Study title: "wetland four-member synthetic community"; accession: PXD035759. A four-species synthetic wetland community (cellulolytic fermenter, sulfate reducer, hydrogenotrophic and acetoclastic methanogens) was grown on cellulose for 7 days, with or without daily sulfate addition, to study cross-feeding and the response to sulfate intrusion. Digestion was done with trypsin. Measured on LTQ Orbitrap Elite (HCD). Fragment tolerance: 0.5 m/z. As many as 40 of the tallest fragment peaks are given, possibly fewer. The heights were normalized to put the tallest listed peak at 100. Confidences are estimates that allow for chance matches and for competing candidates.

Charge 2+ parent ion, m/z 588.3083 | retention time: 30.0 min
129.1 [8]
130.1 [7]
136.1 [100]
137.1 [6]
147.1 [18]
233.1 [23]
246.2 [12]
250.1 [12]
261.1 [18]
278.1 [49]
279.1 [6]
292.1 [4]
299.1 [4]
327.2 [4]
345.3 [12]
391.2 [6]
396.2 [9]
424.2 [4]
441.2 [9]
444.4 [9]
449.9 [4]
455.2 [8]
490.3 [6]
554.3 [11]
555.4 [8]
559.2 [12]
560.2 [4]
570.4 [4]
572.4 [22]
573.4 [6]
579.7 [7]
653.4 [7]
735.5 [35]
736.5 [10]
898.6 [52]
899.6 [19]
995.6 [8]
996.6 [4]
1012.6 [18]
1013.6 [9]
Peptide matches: {"YNYYQVVVK": "very high"}
Mods: none; Chemical formula: C57H82N12O15; Calculated monoisotopic mass: 1174.6023 Da; Mass error: -0.2 ppm; Explained intensity: 60%; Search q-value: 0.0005; Taxon: Ruminiclostridium cellulolyticum; Neutral mass: 1174.602 Da; Peptide ends: one end was not made by the enzyme
Matched peaks:
898.6: y7
278.1: b2
735.5: y6
572.4: y5
899.6: y7 M+1
147.1: y1
1012.6: y8
261.1: b2-NH3
345.3: y3
250.1: a2
246.2: y2
736.5: y6 M+1
1013.6: y8 M+1
441.2: b3
444.4: y4
995.6: y8-NH3
129.1: y1-H2O
573.4: y5 M+1
327.2: y3-H2O
449.9: y7++
424.2: b3-NH3
996.6: y8-NH3 M+1